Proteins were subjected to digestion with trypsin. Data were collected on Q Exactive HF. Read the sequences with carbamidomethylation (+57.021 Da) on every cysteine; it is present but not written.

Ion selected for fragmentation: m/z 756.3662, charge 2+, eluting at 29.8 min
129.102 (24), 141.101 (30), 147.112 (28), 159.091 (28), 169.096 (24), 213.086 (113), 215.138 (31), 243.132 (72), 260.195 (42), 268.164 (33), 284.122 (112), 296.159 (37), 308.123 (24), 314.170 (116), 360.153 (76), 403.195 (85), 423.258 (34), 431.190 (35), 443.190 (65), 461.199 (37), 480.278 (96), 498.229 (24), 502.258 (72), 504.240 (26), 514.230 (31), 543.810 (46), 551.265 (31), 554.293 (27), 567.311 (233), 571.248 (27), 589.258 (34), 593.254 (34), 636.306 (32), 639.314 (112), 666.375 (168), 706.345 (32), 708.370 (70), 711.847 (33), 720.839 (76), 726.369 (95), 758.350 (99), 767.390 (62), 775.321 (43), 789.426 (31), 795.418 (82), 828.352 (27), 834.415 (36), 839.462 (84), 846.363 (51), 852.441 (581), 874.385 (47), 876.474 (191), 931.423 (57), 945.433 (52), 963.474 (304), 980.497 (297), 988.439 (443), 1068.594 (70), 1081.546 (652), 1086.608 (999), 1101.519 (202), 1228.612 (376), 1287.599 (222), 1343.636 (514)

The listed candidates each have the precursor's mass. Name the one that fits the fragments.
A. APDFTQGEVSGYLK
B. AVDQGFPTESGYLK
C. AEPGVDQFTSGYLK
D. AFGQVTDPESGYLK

A = APDFTQGEVSGYLK.

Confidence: very high, 99%
Peak labels:
129.102: y1-18
141.101: a2
147.112: y1
169.096: b2
213.086: int(PD)
260.195: y2
284.122: b3
308.123: int(SGY)
360.153: int(PDF)
403.195: a4
423.258: y3
431.190: b4
461.199: int(PDFT)
480.278: y4
514.230: b5-18
567.311: y5
589.258: int(PDFTQ)
666.375: y6
711.847: y13-18(2+)
795.418: y7
828.352: b8-18
846.363: b8
852.441: y8
945.433: b9
963.474: y9-17
980.497: y9
1081.546: y10
1228.612: y11
1343.636: y12